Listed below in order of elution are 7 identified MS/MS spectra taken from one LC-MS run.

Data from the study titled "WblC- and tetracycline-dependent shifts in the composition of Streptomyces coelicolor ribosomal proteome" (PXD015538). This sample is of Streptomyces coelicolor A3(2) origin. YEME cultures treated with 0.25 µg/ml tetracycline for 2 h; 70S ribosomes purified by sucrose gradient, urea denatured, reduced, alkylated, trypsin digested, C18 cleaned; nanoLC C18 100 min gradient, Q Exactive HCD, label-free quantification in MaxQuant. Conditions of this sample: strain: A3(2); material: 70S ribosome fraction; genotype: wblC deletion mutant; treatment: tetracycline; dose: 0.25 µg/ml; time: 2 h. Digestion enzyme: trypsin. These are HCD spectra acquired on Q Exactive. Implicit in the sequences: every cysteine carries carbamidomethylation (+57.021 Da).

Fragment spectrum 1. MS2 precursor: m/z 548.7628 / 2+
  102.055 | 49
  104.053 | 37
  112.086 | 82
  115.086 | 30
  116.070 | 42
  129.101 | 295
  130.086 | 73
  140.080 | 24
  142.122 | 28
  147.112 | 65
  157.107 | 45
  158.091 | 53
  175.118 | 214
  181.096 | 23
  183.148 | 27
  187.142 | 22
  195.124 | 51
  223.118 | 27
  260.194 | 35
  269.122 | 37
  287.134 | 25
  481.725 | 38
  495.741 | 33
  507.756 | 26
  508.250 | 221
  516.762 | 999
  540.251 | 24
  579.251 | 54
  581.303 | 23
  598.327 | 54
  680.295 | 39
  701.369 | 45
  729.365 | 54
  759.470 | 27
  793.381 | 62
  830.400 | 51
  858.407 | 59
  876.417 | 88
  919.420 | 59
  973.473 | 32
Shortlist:
1. RM(+15.99)LTSGMER (0.98)
Error: -5.0 ppm
Explained intensity: 53%
Protein: Small ribosomal subunit protein uS3 (rpsC, Q9L0D4)
Fragment annotation:
| m/z | ion |
|---|---|
| 175.12 | y1 +R |
| 579.25 | y5 |
| 680.30 | y6 +T |
| 793.38 | b7 |
| 157.11 | y1-H2O |
| 158.09 | y1-NH3 |
| 287.13 | y2-NH3 |
| 598.33 | b6-CH4SO |
| 516.76 | precursor-CH4SO++ |
| 540.25 | precursor-NH3++ |
| 102.06 | Imm-E |
| 104.05 | Imm-M |
| 112.09 | Imm-R-NH3 |

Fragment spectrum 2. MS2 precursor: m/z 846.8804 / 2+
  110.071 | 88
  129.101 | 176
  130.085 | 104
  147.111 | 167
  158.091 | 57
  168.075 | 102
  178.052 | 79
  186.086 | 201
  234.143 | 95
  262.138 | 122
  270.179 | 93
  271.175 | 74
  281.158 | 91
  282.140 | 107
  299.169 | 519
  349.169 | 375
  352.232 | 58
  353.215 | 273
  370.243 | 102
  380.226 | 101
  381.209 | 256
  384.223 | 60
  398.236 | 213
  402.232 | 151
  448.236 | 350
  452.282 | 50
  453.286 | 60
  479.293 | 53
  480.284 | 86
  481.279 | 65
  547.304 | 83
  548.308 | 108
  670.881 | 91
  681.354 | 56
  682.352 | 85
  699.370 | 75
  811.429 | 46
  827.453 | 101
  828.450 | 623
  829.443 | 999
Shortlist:
1. NANSAYHDSVTMPASK (0.90)
Error: -6.5 ppm
Explained intensity: 18%
Protein: Small ribosomal subunit protein uS8 (rpsH, P49399)
Fragment annotation:
| m/z | ion |
|---|---|
| 147.11 | y1 +K |
| 234.14 | y2 +S |
| 402.23 | y4 +PA |
| 186.09 | b2 +NA |
| 129.10 | y1-H2O |
| 130.09 | y1-NH3 |
| 384.22 | y4-H2O |
| 168.08 | b2-H2O |
| 158.09 | a2 |
| 110.07 | Imm-H |

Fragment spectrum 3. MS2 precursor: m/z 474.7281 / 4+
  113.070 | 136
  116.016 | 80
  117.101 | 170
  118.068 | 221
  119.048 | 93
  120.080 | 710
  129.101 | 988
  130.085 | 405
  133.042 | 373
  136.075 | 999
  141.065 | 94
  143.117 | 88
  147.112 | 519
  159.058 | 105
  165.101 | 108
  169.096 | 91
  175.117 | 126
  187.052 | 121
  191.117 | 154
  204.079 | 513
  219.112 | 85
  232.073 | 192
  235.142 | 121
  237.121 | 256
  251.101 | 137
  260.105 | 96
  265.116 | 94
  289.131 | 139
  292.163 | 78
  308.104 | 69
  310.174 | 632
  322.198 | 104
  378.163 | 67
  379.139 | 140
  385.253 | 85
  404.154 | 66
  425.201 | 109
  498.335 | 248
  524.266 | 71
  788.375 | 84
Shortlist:
1. VCAFCKDKVTYVDYK (0.90)
Error: -6.6 ppm
Explained intensity: 76%
Protein: Small ribosomal subunit protein bS18A (rpsR1, P66470)
Fragment annotation:
| m/z | ion |
|---|---|
| 147.11 | y1 +K |
| 310.17 | y2 +Y |
| 425.20 | y3 +D |
| 524.27 | y4 +V |
| 788.38 | y6 +TY |
| 260.11 | b2 +VC |
| 129.10 | y1-H2O |
| 130.09 | y1-NH3 |
| 292.16 | y2-H2O |
| 191.12 | int(AF-CO) |
| 204.08 | int(CA-CO) |
| 219.11 | int(AF) |
| 232.07 | int(CA) |
| 237.12 | int(TY-CO) |
| 265.12 | int(TY) |
| 289.13 | int(CK) |
| 308.10 | int(FC) |
| 378.16 | int(YVD) |
| 379.14 | int(CAF) |
| 404.15 | int(CKD) |
| 120.08 | Imm-F |
| 133.04 | Imm-C(cam) |
| 136.08 | Imm-Y |

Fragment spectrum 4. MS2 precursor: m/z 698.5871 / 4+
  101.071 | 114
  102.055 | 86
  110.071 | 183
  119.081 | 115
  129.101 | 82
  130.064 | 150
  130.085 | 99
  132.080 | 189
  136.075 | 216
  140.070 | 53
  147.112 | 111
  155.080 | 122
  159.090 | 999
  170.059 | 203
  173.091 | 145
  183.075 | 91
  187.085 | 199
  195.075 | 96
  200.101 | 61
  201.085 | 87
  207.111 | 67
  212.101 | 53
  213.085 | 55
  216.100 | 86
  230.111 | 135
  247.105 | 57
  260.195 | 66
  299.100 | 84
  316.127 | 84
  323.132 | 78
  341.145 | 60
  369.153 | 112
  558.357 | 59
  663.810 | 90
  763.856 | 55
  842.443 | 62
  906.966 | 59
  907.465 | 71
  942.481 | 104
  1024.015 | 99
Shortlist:
1. EAWETQYAEAQTRFEQHQAQVIK (0.90)
Error: -6.0 ppm
Explained intensity: 64%
Protein: Small ribosomal subunit protein bS1 (rpsA, Q9S2K5)
Fragment annotation:
| m/z | ion |
|---|---|
| 147.11 | y1 +K |
| 260.20 | y2 +I |
| 558.36 | y5 +AQV |
| 842.44 | y14++ |
| 906.97 | y15++ +E |
| 942.48 | y16++ +A |
| 1024.02 | y17++ +Y |
| 201.09 | b2 +EA |
| 129.10 | y1-H2O |
| 130.09 | y1-NH3 |
| 183.08 | b2-H2O |
| 369.15 | b3-H2O |
| 102.06 | a1 |
| 173.09 | a2 |
| 200.10 | int(AQ) |
| 212.10 | int(TQ-H2O) |
| 230.11 | int(TQ) |
| 316.13 | int(WE) |
| 101.07 | Imm-Q |
| 110.07 | Imm-H |
| 136.08 | Imm-Y |
| 159.09 | Imm-W |
| 907.47 | y15++ iso1 |

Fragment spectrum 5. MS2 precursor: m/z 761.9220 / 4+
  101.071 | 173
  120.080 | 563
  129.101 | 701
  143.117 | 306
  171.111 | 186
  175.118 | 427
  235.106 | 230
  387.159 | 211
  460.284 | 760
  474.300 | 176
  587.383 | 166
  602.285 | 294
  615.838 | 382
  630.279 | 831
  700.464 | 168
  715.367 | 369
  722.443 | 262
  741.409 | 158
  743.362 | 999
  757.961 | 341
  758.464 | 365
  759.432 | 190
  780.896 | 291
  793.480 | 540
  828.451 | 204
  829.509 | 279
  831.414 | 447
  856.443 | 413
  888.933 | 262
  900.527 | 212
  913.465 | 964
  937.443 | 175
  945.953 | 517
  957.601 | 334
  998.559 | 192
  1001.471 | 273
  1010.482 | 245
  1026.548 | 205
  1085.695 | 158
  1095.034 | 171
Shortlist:
1. LKELEQIDFEDVAASGLTKKELLVLSR (0.90)
Error: -7.1 ppm
Explained intensity: 31%
Protein: Small ribosomal subunit protein uS2 (rpsB, O31212)
Fragment annotation:
| m/z | ion |
|---|---|
| 175.12 | y1 +R |
| 474.30 | y4 +VLS |
| 587.38 | y5 +L |
| 700.46 | y6 +L |
| 829.51 | y7 +E |
| 957.60 | y8 +K |
| 1085.70 | y9 +K |
| 722.44 | y13++ |
| 757.96 | y14++ +A |
| 793.48 | y15++ +A |
| 900.53 | y17++ +DV |
| 741.41 | b6 |
| 101.07 | Imm-Q |
| 120.08 | Imm-F |
| 758.46 | y14++ iso1 |
Apparently also in the isolation window: RDDGSVLLGLQNDTASGDISRDLADTLAR (4+), giving b3 387.16, y4 460.28, b6 630.28, b7 743.36, y7 759.43, b8 856.44, b9 913.47, b10 1026.55

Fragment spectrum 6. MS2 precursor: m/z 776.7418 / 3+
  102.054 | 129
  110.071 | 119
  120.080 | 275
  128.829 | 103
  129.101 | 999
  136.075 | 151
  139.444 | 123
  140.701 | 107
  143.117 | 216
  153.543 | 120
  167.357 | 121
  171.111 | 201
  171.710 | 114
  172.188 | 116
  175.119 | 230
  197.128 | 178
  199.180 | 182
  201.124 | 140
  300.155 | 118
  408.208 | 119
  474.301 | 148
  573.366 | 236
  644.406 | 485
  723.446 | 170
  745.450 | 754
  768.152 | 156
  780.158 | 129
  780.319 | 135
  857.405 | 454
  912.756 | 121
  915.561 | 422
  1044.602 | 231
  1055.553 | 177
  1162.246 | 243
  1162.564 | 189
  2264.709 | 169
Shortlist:
1. VAEDDIVKDDALEGLTAVVTVR (0.90)
Error: -7.9 ppm
Explained intensity: 39%
Protein: DNA topoisomerase (ATP-hydrolyzing) (SCO5822, O69998)
Fragment annotation:
| m/z | ion |
|---|---|
| 175.12 | y1 +R |
| 474.30 | y4 +VTV |
| 573.37 | y5 +V |
| 644.41 | y6 +A |
| 745.45 | y7 +T |
| 915.56 | y9 +GL |
| 1044.60 | y10 +E |
| 171.11 | b2 +VA |
| 300.16 | b3 +E |
| 143.12 | a2 |
| 102.05 | Imm-E |

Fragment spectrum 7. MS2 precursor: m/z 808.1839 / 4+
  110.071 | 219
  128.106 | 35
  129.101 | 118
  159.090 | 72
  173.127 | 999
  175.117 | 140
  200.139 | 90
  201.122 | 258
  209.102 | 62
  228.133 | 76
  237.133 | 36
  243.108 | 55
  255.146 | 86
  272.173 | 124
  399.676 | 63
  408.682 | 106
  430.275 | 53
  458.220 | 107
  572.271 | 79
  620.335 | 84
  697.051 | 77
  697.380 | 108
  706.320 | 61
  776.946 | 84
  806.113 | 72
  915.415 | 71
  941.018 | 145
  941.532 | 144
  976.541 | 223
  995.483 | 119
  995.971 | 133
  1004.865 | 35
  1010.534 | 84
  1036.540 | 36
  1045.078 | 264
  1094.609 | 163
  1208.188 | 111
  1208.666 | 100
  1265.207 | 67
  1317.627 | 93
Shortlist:
1. SLGSDNQINIVHATVEALKGLQRPEEIAAR (0.90)
Error: -4.6 ppm
Explained intensity: 64%
Protein: Small ribosomal subunit protein uS5 (rpsE, P46790)
Fragment annotation:
| m/z | ion |
|---|---|
| 175.12 | y1 +R |
| 430.28 | y4 +IAA |
| 620.34 | y11++ |
| 941.02 | y17++ |
| 976.54 | y18++ +A |
| 1045.08 | y19++ +H |
| 697.05 | y19+++ |
| 1094.61 | y20++ +V |
| 1208.19 | y22++ +NI |
| 1010.53 | y28+++ |
| 201.12 | b2 +SL |
| 173.13 | a2 |
| 200.14 | int(IN-CO) |
| 209.10 | int(HA) |
| 228.13 | int(IN) |
| 237.13 | int(VH) |
| 243.11 | int(NQ) |
| 110.07 | Imm-H |
| 697.38 | y19+++ iso1 |